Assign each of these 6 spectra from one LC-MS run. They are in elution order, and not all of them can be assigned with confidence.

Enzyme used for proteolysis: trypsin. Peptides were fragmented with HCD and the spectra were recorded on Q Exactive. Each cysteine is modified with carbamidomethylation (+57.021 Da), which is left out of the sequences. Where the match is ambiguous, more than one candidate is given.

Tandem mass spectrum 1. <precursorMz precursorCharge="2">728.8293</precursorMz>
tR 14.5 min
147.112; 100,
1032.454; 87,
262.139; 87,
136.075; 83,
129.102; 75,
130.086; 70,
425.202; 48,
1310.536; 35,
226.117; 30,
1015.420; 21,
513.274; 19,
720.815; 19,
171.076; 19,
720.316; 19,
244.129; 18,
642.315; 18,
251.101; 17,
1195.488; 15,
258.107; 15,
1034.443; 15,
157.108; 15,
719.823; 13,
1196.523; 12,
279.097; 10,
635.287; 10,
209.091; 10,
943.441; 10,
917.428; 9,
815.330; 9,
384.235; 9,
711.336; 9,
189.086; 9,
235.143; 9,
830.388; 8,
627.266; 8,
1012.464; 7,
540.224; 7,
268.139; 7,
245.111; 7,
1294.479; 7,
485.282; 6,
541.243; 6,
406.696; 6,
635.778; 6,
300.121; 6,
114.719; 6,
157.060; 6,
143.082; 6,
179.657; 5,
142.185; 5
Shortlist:
1. RQVEESTSDYDK [confident]
Formula: C59H93N17O26
Intensity explained: 81%
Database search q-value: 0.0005
Peak identities:
129.102	y(1)-H2O
130.086	y(1)-NH3
136.075	immonium Y
147.112	y(1)
171.076	internal-ST-H2O
189.086	internal-ST
244.129	y(2)-H2O
245.111	y(2)-NH3
251.101	internal-DY-CO
262.139	y(2)
268.139	b(2)-NH3
279.097	internal-DY
384.235	b(3)
406.696	b(7)-H2O²⁺
425.202	y(3)
485.282	a(4)
513.274	b(4)
540.224	y(4)
627.266	y(5)
642.315	b(5)
711.336	b(6)-H2O
719.823	precursor-H2O²⁺
720.316	precursor-NH3²⁺
720.815	precursor-NH3²⁺+i
815.330	y(7)
830.388	b(7)
917.428	b(8)
1015.420	b(9)-NH3
1032.454	b(9)
1310.536	b(11)

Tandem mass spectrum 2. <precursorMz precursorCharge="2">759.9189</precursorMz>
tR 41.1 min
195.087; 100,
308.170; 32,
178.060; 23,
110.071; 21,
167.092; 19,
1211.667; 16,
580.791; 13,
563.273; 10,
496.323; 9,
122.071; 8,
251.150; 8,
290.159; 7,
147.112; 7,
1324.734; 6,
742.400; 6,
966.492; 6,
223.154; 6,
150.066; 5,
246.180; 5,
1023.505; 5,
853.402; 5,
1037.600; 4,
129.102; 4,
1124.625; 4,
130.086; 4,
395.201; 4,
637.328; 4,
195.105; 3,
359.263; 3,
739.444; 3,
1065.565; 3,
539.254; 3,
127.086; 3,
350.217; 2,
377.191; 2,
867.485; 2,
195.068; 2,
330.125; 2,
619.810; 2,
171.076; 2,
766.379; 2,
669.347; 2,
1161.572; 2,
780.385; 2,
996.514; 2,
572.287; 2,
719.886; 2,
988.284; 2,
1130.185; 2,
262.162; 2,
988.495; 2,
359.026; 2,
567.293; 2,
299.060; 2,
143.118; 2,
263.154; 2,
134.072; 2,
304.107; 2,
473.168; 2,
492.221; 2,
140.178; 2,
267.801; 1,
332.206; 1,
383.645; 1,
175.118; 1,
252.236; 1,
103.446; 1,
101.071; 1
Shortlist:
1. GHLSSGLQSGVHIVK [confident]
Formula: C66H111N21O20
Intensity explained: 71%
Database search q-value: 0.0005
Peak identities:
101.071	immonium Q
110.071	immonium H
129.102	y(1)-H2O
130.086	y(1)-NH3
147.112	y(1)
167.092	a(2)
195.087	b(2)
223.154	internal-HL-CO
246.180	y(2)
251.150	internal-HL
290.159	b(3)-H2O
308.170	b(3)
350.217	internal-VHI
359.263	y(3)
377.191	b(4)-H2O
395.201	b(4)
496.323	y(4)
539.254	b(6)
572.287	b(12)-NH3²⁺
580.791	b(12)²⁺
637.328	b(13)²⁺
739.444	y(7)
780.385	b(8)
867.485	y(8)
1023.505	b(11)
1037.600	y(10)
1124.625	y(11)
1211.667	y(12)
1324.734	y(13)

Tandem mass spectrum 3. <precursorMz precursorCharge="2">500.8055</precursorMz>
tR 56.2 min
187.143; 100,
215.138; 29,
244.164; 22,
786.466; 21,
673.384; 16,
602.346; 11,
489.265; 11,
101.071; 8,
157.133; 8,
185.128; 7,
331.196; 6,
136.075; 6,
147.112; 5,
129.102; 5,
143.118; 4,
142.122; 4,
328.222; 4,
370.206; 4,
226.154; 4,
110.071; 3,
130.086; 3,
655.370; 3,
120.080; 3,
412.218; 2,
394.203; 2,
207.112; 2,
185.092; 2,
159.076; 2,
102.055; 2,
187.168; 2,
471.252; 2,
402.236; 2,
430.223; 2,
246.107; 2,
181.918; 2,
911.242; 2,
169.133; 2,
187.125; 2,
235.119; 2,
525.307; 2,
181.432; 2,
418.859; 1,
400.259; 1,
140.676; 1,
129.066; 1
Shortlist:
1. TIIAITGSPK [confident]
Formula: C45H81N11O14
Intensity explained: 82%
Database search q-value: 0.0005
Peak identities:
129.102	y(1)-H2O
130.086	y(1)-NH3
147.112	y(1)
157.133	internal-IA-CO
159.076	internal-TG
185.092	internal-SP
185.128	internal-IA
187.143	a(2)
215.138	b(2)
226.154	y(2)-H2O
244.164	y(2)
246.107	internal-TGS
328.222	b(3)
331.196	y(3)
370.206	y(4)-H2O
471.252	y(5)-H2O
489.265	y(5)
602.346	y(6)
655.370	y(7)-H2O
673.384	y(7)
786.466	y(8)

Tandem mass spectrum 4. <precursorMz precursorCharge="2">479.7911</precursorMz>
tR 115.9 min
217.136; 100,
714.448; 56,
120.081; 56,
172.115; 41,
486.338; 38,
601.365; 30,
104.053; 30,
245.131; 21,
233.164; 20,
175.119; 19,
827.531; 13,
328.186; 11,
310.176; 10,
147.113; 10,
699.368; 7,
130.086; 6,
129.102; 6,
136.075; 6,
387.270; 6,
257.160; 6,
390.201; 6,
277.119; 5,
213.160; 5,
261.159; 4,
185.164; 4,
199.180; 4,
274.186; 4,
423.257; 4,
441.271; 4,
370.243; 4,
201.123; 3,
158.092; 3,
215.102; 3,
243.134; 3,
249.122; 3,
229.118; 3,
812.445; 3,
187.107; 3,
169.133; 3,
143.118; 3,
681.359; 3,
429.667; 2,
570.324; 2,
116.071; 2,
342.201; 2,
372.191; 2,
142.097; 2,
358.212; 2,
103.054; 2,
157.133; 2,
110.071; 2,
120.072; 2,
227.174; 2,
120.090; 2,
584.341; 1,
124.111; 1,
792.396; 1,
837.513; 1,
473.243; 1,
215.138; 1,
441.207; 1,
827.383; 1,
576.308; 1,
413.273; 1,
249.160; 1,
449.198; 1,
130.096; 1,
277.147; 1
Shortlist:
1. MLLDVLVR [confident]
Formula: C43H79N11O11S
Intensity explained: 62%
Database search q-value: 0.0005
Peak identities:
104.053	immonium M
158.092	y(1)-NH3
175.119	y(1)
185.164	internal-VL-CO
187.107	internal-DV-CO
199.180	internal-LL-CO
201.123	internal-LD-CO
213.160	internal-VL
215.102	internal-DV
217.136	a(2)
227.174	internal-LL
229.118	internal-LD
245.131	b(2)
257.160	y(2)-NH3
274.186	y(2)
328.186	internal-LDV
342.201	internal-LLD
358.212	b(3)
370.243	y(3)-NH3
387.270	y(3)
441.271	internal-LLDV
473.243	b(4)
486.338	y(4)
584.341	y(5)-NH3
601.365	y(5)
714.448	y(6)
827.531	y(7)

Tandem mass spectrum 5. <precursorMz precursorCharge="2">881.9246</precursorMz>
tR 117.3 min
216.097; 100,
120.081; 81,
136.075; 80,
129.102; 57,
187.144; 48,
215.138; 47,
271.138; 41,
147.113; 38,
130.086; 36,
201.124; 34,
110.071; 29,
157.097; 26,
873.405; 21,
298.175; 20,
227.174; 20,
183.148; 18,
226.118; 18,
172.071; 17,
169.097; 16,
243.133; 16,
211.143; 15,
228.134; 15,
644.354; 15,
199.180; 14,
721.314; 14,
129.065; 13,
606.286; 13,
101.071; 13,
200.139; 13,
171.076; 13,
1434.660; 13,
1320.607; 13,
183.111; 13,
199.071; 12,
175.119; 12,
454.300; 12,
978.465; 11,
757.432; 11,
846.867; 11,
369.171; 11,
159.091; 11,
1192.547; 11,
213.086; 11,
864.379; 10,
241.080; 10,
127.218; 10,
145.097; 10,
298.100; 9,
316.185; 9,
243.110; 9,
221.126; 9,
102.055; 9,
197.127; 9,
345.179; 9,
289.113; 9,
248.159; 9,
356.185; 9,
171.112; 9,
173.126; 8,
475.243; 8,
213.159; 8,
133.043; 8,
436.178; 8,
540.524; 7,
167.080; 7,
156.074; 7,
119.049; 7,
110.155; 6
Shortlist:
1. TNINGAMNLIDACIDK [fairly confident]
Formula: C72H123N21O26S2
Intensity explained: 27%
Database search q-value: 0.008
Peak identities:
129.102	y(1)-H2O
130.086	y(1)-NH3
133.043	immonium C(cam)
147.113	y(1)
199.071	b(2)-NH3
216.097	b(2)
606.286	y(5)
721.314	y(6)
873.405	precursor-NH3²⁺
1192.547	y(10)
1320.607	y(12)
1434.660	y(13)

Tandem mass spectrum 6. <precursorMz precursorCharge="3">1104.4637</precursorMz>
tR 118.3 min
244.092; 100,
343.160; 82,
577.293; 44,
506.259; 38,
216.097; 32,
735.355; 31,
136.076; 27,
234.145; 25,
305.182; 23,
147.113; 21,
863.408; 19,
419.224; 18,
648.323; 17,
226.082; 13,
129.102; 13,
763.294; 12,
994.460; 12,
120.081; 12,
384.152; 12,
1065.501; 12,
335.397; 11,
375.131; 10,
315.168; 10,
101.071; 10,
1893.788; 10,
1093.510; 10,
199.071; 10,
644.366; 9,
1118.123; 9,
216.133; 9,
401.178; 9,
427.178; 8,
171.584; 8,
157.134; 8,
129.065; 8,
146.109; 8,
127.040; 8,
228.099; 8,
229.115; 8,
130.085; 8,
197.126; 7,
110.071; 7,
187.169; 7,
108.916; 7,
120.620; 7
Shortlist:
1. NEVMSAMNEIYSQNASSM(+15.99)QDAMQSAASNASK [tentative]
2. NEVMSAM(+15.99)NEIYSQNASSMQDAMQSAASNASK [tentative]
3. NEVM(+15.99)SAMNEIYSQNASSMQDAMQSAASNASK [doubtful]
Localization is not certain.
Peak identities (first sequence):
101.071	immonium Q
129.102	y(1)-H2O
130.085	y(1)-NH3
136.076	immonium Y
147.113	y(1)
216.097	a(2)
216.133	y(2)-H2O
226.082	b(2)-H2O
234.145	y(2)
244.092	b(2)
305.182	y(3)
315.168	a(3)
343.160	b(3)
375.131	internal-MNE
401.178	internal-SQNA
419.224	y(4)
506.259	y(5)
577.293	y(6)
648.323	y(7)
735.355	y(8)
994.460	y(10)
1065.501	y(11)